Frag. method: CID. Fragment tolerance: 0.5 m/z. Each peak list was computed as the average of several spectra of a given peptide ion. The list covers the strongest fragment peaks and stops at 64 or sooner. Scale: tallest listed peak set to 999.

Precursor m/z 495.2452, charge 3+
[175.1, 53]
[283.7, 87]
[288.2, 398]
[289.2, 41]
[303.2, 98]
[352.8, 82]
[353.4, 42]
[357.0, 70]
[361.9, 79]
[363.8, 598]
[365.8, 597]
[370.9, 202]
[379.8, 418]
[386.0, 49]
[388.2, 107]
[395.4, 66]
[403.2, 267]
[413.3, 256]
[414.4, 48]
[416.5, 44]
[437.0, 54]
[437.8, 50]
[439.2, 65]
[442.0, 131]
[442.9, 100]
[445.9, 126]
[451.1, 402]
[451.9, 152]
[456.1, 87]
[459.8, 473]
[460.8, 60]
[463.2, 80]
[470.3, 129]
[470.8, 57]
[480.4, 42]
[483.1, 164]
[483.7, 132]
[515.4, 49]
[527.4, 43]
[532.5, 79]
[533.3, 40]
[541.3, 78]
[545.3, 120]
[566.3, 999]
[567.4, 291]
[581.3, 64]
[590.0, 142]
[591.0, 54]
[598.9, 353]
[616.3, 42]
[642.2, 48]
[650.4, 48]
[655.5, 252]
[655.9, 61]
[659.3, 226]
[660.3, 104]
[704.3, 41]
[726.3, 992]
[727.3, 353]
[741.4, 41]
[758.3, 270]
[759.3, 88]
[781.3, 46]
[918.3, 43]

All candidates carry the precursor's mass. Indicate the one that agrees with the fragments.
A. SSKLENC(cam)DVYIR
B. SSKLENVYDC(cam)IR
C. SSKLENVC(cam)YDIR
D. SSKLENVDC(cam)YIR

Answer: C
The counts of b and y ions that match are 12 for A, 16 for B, 21 for C and 17 for D.

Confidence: 99%
Peak labels: 283.7 -> y_4(2+) | 288.2 -> y_2 | 303.2 -> b_3 | 363.8 -> y_5(2+) | 370.9 -> b_7-H2O(2+) | 379.8 -> b_7(2+) | 388.2 -> a_4 | 403.2 -> y_3 | 413.3 -> y_6(2+) | 459.8 -> b_8(2+) | 470.3 -> y_7(2+) | 541.3 -> b_9(2+) | 545.3 -> b_5 | 566.3 -> y_4 | 567.4 -> y_4 isotope | 598.9 -> b_10(2+) | 655.5 -> y_10(2+) or b_11(2+) | 659.3 -> b_6 | 660.3 -> b_6 isotope | 726.3 -> y_5 | 727.3 -> y_5 isotope | 741.4 -> b_7-NH3 | 758.3 -> b_7 | 759.3 -> b_7 isotope | 918.3 -> b_8